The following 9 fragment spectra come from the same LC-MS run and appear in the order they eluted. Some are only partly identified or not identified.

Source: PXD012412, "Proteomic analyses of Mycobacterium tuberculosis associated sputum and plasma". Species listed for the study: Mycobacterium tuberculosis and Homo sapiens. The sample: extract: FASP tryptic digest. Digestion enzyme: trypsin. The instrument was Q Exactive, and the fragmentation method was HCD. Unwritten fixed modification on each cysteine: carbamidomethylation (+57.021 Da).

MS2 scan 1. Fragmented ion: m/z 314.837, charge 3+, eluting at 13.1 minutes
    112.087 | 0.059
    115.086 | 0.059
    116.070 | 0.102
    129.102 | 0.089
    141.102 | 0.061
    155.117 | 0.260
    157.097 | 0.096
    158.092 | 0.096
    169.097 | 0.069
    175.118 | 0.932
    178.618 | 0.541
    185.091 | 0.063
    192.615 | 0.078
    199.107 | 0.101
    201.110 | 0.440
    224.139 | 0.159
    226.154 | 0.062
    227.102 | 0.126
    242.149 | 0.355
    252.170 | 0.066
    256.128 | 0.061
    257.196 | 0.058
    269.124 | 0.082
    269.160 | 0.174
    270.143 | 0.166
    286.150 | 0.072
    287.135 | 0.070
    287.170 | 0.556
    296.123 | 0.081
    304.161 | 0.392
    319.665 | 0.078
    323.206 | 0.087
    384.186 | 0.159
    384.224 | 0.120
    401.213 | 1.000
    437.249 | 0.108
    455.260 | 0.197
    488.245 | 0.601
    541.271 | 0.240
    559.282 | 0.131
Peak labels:
175.118  y(1)
488.245  y(4)
559.282  y(5)
384.224  b(5)
455.260  b(6)
158.092  y(1)-NH3
541.271  y(5)-H2O
437.249  b(6)-H2O
115.086  a(2)
242.149  int. GAL
112.087  Imm-R-NH3
Possible sequences: {"AAGALAEPSR": 0.90}
Molecular formula: C39H67N13O14
Bonds covered: 3 of 9

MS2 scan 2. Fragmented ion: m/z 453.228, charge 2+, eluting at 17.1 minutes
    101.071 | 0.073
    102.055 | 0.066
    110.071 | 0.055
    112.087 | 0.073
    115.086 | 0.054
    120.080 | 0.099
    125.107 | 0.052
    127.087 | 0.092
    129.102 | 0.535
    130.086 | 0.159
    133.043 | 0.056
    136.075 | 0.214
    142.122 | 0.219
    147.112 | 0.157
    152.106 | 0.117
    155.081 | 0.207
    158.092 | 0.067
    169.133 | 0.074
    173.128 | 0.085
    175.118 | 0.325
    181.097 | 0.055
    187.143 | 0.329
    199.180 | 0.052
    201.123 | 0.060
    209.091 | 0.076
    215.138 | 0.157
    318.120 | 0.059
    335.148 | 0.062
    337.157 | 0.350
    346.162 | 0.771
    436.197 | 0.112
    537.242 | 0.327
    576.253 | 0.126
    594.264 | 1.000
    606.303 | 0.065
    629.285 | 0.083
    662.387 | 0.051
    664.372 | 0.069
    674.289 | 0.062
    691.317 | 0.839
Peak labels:
175.118  y(1)
335.148  y(2)
436.197  y(3)
537.242  y(4)
594.264  y(5)
691.317  y(6)
346.162  y(6)++
215.138  b(2)
158.092  y(1)-NH3
318.120  y(2)-NH3
576.253  y(5)-H2O
674.289  y(6)-NH3
337.157  y(6)-H2O++
187.143  a(2)
127.087  int. PG-CO
155.081  int. PG
112.087  Imm-R-NH3
133.043  Imm-C(cam)
Possible sequences: {"LTPGTTCR": 0.99}
Molecular formula: C36H64N12O13S
Bonds covered: 6 of 7

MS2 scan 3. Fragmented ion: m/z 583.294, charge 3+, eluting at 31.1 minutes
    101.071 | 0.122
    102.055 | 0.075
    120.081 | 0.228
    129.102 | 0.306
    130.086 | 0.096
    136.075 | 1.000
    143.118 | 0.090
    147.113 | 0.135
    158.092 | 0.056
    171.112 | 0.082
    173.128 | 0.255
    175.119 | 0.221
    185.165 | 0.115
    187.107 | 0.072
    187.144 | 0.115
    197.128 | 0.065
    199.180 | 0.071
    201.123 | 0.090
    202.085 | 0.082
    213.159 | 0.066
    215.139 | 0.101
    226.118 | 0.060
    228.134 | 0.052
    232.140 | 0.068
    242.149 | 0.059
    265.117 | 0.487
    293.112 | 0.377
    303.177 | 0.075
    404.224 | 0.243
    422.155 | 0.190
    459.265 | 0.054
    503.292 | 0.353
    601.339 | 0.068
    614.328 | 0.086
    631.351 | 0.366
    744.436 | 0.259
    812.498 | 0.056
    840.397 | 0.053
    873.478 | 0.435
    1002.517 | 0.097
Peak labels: nothing assigned
Possible sequences: none found
Some peaks fit a peptide that may have been co-isolated: YEELQVTAGR (2+), giving y(1) 175.119, y(2) 232.140, b(2) 293.112, y(3) 303.177, y(4) 404.224, b(3) 422.155, y(5) 503.292, y(6) 631.351, y(7) 744.436, y(8) 873.478, y(9) 1002.517

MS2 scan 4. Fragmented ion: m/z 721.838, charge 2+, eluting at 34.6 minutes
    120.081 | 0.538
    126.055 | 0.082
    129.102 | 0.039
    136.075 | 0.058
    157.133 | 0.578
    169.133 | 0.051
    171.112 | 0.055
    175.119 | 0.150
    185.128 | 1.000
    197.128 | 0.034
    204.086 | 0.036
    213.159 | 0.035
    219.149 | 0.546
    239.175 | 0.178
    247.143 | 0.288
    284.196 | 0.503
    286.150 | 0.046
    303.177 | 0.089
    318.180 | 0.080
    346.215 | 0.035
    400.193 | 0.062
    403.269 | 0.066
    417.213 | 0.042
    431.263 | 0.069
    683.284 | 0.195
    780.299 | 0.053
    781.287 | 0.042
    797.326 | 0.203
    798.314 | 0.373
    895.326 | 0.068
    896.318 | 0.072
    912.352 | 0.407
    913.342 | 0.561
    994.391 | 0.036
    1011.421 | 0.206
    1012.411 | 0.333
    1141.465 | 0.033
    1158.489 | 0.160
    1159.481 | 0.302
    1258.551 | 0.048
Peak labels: nothing assigned
Possible sequences: none found

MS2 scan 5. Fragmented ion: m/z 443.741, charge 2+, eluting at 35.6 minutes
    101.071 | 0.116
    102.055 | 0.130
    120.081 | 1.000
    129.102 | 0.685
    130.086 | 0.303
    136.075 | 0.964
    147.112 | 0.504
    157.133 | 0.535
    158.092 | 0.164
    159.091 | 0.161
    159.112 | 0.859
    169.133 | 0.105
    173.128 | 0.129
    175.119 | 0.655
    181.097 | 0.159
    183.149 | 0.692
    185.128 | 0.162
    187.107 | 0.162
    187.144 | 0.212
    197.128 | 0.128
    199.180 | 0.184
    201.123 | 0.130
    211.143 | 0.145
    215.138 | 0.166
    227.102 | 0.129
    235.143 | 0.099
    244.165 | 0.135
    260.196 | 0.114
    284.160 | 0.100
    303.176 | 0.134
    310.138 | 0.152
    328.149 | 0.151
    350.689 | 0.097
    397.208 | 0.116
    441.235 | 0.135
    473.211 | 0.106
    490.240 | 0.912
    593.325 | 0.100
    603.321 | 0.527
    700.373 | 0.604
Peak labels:
175.119  y(1)
490.240  y(3)
603.321  y(4)
700.373  y(5)
350.689  y(5)++
187.107  b(2)
284.160  b(3)
158.092  y(1)-NH3
473.211  y(3)-NH3
159.112  a(2)
102.055  Imm-E
159.091  Imm-W
Possible sequences: {"SVPIWER": 0.98}
Molecular formula: C41H63N11O11
Bonds covered: 4 of 6

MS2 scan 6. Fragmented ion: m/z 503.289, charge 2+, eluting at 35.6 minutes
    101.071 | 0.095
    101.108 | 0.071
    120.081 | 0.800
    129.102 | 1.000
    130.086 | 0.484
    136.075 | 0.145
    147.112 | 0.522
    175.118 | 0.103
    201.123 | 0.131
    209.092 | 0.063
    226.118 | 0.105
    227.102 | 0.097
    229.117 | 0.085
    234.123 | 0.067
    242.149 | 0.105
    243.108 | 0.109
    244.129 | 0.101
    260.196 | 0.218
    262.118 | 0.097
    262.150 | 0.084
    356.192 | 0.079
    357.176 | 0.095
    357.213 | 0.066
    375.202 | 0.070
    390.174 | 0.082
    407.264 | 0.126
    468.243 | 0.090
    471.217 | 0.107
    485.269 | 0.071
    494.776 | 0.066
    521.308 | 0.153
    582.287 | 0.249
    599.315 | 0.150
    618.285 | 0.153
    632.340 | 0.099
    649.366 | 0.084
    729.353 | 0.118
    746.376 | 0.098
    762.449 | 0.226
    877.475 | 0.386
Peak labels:
147.112  y(1)
260.196  y(2)
407.264  y(3)
521.308  y(4)
649.366  y(5)
762.449  y(6)
877.475  y(7)
244.129  b(2)
357.213  b(3)
485.269  b(4)
599.315  b(5)
746.376  b(6)
129.102  y(1)-H2O
130.086  y(1)-NH3
632.340  y(5)-NH3
226.118  b(2)-H2O
227.102  b(2)-NH3
468.243  b(4)-NH3
582.287  b(5)-NH3
729.353  b(6)-NH3
101.108  a(1)
494.776  prec-NH3++
201.123  int. DL-CO
229.117  int. DL
234.123  int. NF-CO
242.149  int. LQ
243.108  int. QN
262.118  int. NF
356.192  int. LQN
357.176  int. DLQ
375.202  int. NFL
390.174  int. QNF
471.217  int. DLQN
101.071  Imm-Q
120.081  Imm-F
Possible sequences: {"KDLQNFLK": 0.99}
Molecular formula: C46H76N12O13
Bonds covered: 7 of 7

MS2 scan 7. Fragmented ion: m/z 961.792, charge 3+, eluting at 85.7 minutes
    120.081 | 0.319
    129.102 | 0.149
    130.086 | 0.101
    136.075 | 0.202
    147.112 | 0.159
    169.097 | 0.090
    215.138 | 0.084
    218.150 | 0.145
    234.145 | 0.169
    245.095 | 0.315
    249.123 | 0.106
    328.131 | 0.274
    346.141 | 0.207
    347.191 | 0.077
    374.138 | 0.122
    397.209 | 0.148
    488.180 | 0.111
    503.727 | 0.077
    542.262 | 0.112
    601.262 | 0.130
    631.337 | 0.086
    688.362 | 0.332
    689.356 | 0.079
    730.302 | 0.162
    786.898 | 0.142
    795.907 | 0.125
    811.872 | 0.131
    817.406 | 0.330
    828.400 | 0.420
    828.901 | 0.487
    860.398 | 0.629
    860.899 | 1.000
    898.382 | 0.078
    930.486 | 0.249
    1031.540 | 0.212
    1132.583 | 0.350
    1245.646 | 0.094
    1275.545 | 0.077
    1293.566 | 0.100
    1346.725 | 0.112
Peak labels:
147.112  y(1)
218.150  y(2)
347.191  y(3)
631.337  y(6)
688.362  y(7)
817.406  y(8)
930.486  y(9)
1031.540  y(10)
1132.583  y(11)
1245.646  y(12)
1346.725  y(13)
795.907  y(15)++
1293.566  b(11)
129.102  y(1)-H2O
130.086  y(1)-NH3
786.898  y(15)-H2O++
1275.545  b(11)-H2O
249.123  a(2)
328.131  int. TPM(+15.99)-H2O
346.141  int. TPM(+15.99)
374.138  int. PEM(+15.99)
488.180  int. PEM(+15.99)N
601.262  int. PEM(+15.99)NL
730.302  int. PEM(+15.99)NLE
120.081  Imm-F
Possible sequences: {"EFPEM(+15.99)NLESVTPM(+15.99)TLTTLEGGNLEAK": 0.90}
Molecular formula: C123H199N29O46S2
Bonds covered: 12 of 25

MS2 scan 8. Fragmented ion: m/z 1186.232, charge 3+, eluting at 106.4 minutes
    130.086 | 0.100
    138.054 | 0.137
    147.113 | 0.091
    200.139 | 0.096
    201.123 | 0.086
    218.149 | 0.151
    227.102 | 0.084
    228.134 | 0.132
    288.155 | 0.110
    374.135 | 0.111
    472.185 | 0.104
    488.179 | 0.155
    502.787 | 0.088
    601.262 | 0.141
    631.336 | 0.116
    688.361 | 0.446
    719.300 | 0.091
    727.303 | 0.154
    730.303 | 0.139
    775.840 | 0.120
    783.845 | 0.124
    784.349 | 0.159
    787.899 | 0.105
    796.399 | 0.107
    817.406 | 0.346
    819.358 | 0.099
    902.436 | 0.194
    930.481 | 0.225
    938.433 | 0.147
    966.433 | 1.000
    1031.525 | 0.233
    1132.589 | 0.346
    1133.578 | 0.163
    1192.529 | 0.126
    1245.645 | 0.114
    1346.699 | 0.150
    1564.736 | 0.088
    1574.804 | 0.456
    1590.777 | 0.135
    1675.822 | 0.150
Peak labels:
147.113  y(1)
218.149  y(2)
631.336  y(6)
688.361  y(7)
817.406  y(8)
930.481  y(9)
1031.525  y(10)
1132.589  y(11)
1245.645  y(12)
1346.699  y(13)
1574.804  y(15)
787.899  y(15)++
1675.822  y(16)
819.358  b(7)
966.433  b(8)
1192.529  b(10)
727.303  b(12)++
783.845  b(13)++
130.086  y(1)-NH3
200.139  y(2)-H2O
201.123  y(2)-NH3
902.436  b(8)-CH4SO
938.433  a(8)
227.102  int. PE
228.134  int. NL
288.155  int. SVT
374.135  int. PEM(+15.99)
488.179  int. PEM(+15.99)N
601.262  int. PEM(+15.99)NL
730.303  int. PEM(+15.99)NLE
784.349  b(13)++ isotope
Possible sequences: {"AM(+15.99)TVDREFPEM(+15.99)NLESVTPMTLTTLEGGNLEAK": 0.99}
Molecular formula: C150H246N38O55S3
Bonds covered: 17 of 31

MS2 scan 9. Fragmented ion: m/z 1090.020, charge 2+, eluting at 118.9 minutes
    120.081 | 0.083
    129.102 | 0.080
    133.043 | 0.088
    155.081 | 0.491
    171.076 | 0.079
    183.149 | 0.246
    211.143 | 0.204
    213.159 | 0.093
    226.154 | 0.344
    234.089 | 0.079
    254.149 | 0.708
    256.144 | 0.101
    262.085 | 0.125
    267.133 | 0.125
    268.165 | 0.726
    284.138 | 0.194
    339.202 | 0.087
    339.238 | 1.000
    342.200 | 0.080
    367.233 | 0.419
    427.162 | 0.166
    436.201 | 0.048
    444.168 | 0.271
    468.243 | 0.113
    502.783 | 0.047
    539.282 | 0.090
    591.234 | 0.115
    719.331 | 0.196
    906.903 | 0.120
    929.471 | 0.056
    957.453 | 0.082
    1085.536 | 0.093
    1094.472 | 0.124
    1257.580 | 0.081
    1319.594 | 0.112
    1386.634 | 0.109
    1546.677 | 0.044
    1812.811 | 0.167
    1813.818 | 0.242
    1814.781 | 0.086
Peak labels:
267.133  y(2)
427.162  y(3)
1094.472  y(9)
1812.811  y(14)
906.903  y(14)++
211.143  b(2)
268.165  b(3)
367.233  b(4)
957.453  b(8)
183.149  a(2)
339.238  a(4)
929.471  a(8)
254.149  int. PGV
339.202  int. PLQ
436.201  int. CFK
444.168  int. PWC
468.243  int. PLQE
539.282  int. PLQEA
591.234  int. PWCF
719.331  int. PWCFK
120.081  Imm-F
133.043  Imm-C(cam)
1813.818  y(14) isotope
Possible sequences: {"IPGVPWCFKPLQEAECTF": 0.90}
Molecular formula: C101H147N23O27S2
Bonds covered: 7 of 17